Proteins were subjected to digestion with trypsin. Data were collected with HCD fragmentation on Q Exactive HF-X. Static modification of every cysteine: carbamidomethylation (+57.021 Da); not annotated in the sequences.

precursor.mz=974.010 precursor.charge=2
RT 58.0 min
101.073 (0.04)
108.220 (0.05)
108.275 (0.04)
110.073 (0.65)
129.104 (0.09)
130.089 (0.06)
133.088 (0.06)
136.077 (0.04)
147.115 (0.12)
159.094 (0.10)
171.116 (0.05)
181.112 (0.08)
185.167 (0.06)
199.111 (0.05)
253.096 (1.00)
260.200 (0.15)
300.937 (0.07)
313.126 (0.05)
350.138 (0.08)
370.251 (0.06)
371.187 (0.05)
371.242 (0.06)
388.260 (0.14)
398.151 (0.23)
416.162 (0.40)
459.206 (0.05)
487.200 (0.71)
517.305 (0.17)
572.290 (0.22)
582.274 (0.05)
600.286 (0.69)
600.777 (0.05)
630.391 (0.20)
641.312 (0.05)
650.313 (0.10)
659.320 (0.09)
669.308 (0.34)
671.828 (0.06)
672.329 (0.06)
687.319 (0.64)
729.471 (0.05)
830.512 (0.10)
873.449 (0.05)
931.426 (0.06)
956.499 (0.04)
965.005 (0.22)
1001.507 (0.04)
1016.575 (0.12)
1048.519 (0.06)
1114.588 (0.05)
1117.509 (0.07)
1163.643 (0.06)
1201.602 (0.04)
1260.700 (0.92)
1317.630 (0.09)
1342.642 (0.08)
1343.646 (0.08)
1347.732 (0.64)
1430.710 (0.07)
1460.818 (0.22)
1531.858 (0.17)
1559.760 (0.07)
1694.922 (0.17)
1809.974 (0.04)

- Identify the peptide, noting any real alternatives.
  HDYALSPFGETVLEQLK
Estimated confidence: 0.99

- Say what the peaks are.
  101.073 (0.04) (imm. Q)
108.220 (0.05) (none)
108.275 (0.04) (none)
110.073 (0.65) (imm. H)
129.104 (0.09) (y1-H2O)
130.089 (0.06) (y1-NH3)
133.088 (0.06) (none)
136.077 (0.04) (imm. Y)
147.115 (0.12) (y1)
159.094 (0.10) (none)
171.116 (0.05) (none)
181.112 (0.08) (none)
185.167 (0.06) (none)
199.111 (0.05) (none)
253.096 (1.00) (b2)
260.200 (0.15) (y2)
300.937 (0.07) (none)
313.126 (0.05) (none)
350.138 (0.08) (internal-DYA)
370.251 (0.06) (y3-H2O)
371.187 (0.05) (none)
371.242 (0.06) (none)
388.260 (0.14) (y3)
398.151 (0.23) (b3-H2O)
416.162 (0.40) (b3)
459.206 (0.05) (a4)
487.200 (0.71) (b4)
517.305 (0.17) (y4)
572.290 (0.22) (a5)
582.274 (0.05) (b5-H2O)
600.286 (0.69) (b5)
600.777 (0.05) (b11-H2O++)
630.391 (0.20) (y5)
641.312 (0.05) (none)
650.313 (0.10) (b12-H2O++)
659.320 (0.09) (b12++)
669.308 (0.34) (b6-H2O)
671.828 (0.06) (none)
672.329 (0.06) (none)
687.319 (0.64) (b6)
729.471 (0.05) (none)
830.512 (0.10) (y7)
873.449 (0.05) (none)
931.426 (0.06) (none)
956.499 (0.04) (none)
965.005 (0.22) (precursor-H2O++)
1001.507 (0.04) (none)
1016.575 (0.12) (y9)
1048.519 (0.06) (none)
1114.588 (0.05) (none)
1117.509 (0.07) (b10)
1163.643 (0.06) (y10)
1201.602 (0.04) (none)
1260.700 (0.92) (y11)
1317.630 (0.09) (b12)
1342.642 (0.08) (none)
1343.646 (0.08) (none)
1347.732 (0.64) (y12)
1430.710 (0.07) (b13)
1460.818 (0.22) (y13)
1531.858 (0.17) (y14)
1559.760 (0.07) (b14)
1694.922 (0.17) (y15)
1809.974 (0.04) (none)

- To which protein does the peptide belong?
  Phosphopentomutase (deoB, A0A4R9CID2, Carnobacterium divergens), residues 210 to 226.

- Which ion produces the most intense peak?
  m/z 253.096 is labelled b2, which refers to the first 2 residues (HD), charge 1+.

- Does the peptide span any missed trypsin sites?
  No.